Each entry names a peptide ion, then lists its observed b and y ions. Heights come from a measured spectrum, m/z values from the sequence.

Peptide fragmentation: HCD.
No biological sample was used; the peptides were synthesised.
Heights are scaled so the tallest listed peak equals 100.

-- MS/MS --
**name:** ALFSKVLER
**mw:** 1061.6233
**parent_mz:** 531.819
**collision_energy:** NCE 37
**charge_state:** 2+
175.119:25 = y1,
185.128:35 = b2,
304.162:7 = y2,
322.708:10 = y5++,
332.197:5 = b3,
366.224:15 = y6++,
417.246:28 = y3,
419.229:2 = b4,
439.758:38 = y7++,
496.300:12 = y8++,
516.314:61 = y4,
644.409:38 = y5,
646.392:2 = b6,
731.441:100 = y6,
878.509:85 = y7,
991.594:3 = y8

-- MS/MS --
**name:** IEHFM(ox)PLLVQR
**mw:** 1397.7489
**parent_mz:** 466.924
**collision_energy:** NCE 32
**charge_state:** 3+
175.119:15 = y1,
243.134:2 = b2,
303.178:12 = y2,
337.652:21 = b5++,
363.237:2 = y6++,
380.193:12 = b3,
386.178:8 = b6++,
402.246:40 = y3,
442.720:1 = b7++,
499.262:4 = b8++,
515.330:100 = y4,
527.261:14 = b4,
578.818:2 = y9++,
628.414:7 = y5,
674.297:53 = b5,
725.467:17 = y6,
771.349:3 = b6,
884.433:4 = b7

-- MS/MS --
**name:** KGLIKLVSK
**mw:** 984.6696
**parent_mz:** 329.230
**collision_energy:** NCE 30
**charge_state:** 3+
147.113:30 = y1,
186.124:9 = b2,
234.145:100 = y2,
299.208:19 = b3,
333.213:39 = y3,
412.292:17 = b4,
429.295:13 = y8++,
446.297:35 = y4,
574.392:19 = y5,
687.476:7 = y6

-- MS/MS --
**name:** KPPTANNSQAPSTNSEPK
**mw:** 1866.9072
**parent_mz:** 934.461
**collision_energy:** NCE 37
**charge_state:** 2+
147.113:15 = y1,
226.155:31 = b2,
244.166:100 = y2,
460.240:8 = y4,
574.283:5 = y5,
675.331:5 = y6,
723.378:4 = b7,
859.416:37 = y8,
861.408:6 = b17++,
870.413:39 = y17++,
930.453:11 = y9,
938.469:6 = b9,
1009.506:23 = b10,
1145.543:6 = y11,
1259.586:4 = y12,
1624.756:12 = b16,
1642.767:9 = y16